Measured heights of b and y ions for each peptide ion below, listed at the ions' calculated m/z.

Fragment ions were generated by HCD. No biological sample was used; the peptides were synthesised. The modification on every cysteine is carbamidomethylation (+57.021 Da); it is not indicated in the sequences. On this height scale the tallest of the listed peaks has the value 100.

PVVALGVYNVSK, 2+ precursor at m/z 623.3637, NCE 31
147.113	14	y1+
197.128	100	b2+
234.145	14	y2+
296.197	51	b3+
333.213	5	y3+
367.234	52	b4+
447.256	10	y4+
475.769	2	y9++
480.318	12	b5+
537.340	7	b6+
610.320	18	y5+
709.388	10	y6+
766.409	69	y7+
879.493	33	y8+
913.514	3	b9+
950.531	56	y9+
1049.599	69	y10+
1148.667	11	y11+

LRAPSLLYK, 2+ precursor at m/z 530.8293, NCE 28
147.113	42	y1+
270.192	4	b2+
310.176	62	y2+
319.703	3	b6++
341.230	2	b3+
376.245	8	b7++
423.260	8	y3+
457.777	2	b8++
474.287	1	y8++
525.314	5	b5+
536.344	1	y4+
623.376	1	y5+
638.398	44	b6+
720.429	3	y6+
751.482	100	b7+
791.466	8	y7+
914.546	42	b8+

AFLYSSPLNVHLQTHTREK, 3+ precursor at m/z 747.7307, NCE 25
147.113	4	y1+
219.113	46	b2+
332.197	28	b3+
495.260	3	b4+
533.304	2	y4+
575.310	2	y9++
681.865	4	y11++
771.411	3	y6+
786.414	2	b14++
786.934	40	y13++
830.450	40	y14++
873.966	100	y15++
899.469	3	y7+
955.498	99	y16++
1012.040	49	y17++
1012.553	51	y8+

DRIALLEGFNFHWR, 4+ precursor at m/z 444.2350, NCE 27
175.119	14	y1+
361.198	20	y2+
380.188	9	y5++
385.219	9	b3+
453.722	8	y6++
456.257	45	b4+
482.233	46	y7++
498.257	13	y3+
546.754	52	y8++
569.341	100	b5+
603.296	18	y9++
645.326	19	y4+
682.425	14	b6+
759.369	14	y5+

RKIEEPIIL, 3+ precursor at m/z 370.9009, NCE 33
132.102	75	y1+
245.186	8	y2+
285.203	17	b2+
328.690	9	b5++
377.216	100	b6++
398.287	4	b3+
433.758	11	b7++
527.330	19	b4+
656.373	53	b5+
753.425	12	b6+
866.509	22	b7+

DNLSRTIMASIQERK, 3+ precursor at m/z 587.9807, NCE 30
147.113	38	y1+
230.077	42	b2+
303.214	11	y2+
337.203	16	y5++
343.161	6	b3+
344.175	10	b6++
380.719	29	y6++
400.717	8	b7++
416.238	18	y7++
432.257	17	y3+
466.237	11	b8++
481.758	22	y8++
501.755	14	b9++
545.271	4	b10++
560.315	100	y4+
588.824	30	y10++
673.399	32	y5+
687.342	27	b6+
710.390	47	y12++
760.431	65	y6+
766.932	49	y13++
800.426	47	b7+
808.415	5	b14++
831.468	52	y7+
931.467	25	b8+
962.509	26	y8+
1002.504	15	b9+
1089.536	17	b10+

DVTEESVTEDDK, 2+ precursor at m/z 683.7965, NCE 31
147.113	12	y1+
215.103	67	b2+
262.140	29	y2+
316.150	24	b3+
377.167	31	y3+
445.193	9	b4+
506.209	24	y4+
574.235	5	b5+
576.749	3	y10++
607.257	81	y5+
661.268	5	b6+
706.325	28	y6+
760.336	1	b7+
793.357	83	y7+
922.400	100	y8+
1051.443	50	y9+
1152.490	90	y10+

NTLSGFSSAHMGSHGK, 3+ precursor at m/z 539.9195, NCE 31
147.113	4	y1+
204.134	12	y2+
216.098	27	b2+
329.182	5	b3+
341.193	4	y3+
377.177	6	y7++
416.214	1	b4+
428.225	1	y4+
456.211	6	y9++
485.247	12	y5+
499.727	18	y10++
573.261	12	y11++
601.772	39	y12++
616.287	15	y6+
620.304	1	b6+
645.288	100	y13++
701.830	49	y14++
752.354	1	y15++
753.346	17	y7+
824.383	9	y8+
911.415	11	y9+
998.447	13	y10+

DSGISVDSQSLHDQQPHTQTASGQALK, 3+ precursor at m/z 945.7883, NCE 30
147.113	39	y1+
203.066	17	b2+
260.088	77	b3+
260.197	22	y2+
331.234	17	y3+
373.172	49	b4+
460.204	33	b5+
559.272	14	b6+
603.346	22	y6+
619.828	67	y12++
674.383	16	y7+
747.887	18	y14++
775.431	28	y8+
805.400	30	y15++
873.930	65	y16++
903.489	22	y9+
916.414	22	b17++
930.472	19	y17++
973.988	42	y18++
1004.537	47	y10+
1038.017	19	y19++
1081.533	64	y20++
1089.506	21	b11+
1139.046	100	y21++
1188.581	43	y22++
1226.565	16	b12+
1232.097	87	y23++
1238.649	76	y12+
1288.584	13	b25++
1597.709	16	b15+

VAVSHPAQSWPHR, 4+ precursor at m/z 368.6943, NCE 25
156.593	1	y2++
171.113	15	b2+
175.119	12	y1+
205.119	15	y3++
296.166	1	b6++
298.159	1	y4++
312.178	9	y2+
326.835	3	y8+++
341.675	1	y5++
372.521	4	y9+++
395.714	1	b8++
401.532	5	y10+++
405.704	1	y6++
409.231	100	y3+
433.219	5	b12+++
434.555	6	y11+++
439.230	1	b9++
441.222	2	y7++
458.234	10	y12+++
489.749	19	y8++
494.272	1	b5+
558.278	3	y9++
595.310	6	y4+
601.794	12	y10++
651.329	3	y11++
682.342	10	y5+
810.401	3	y6+
877.453	1	b9+
881.438	3	y7+
978.490	10	y8+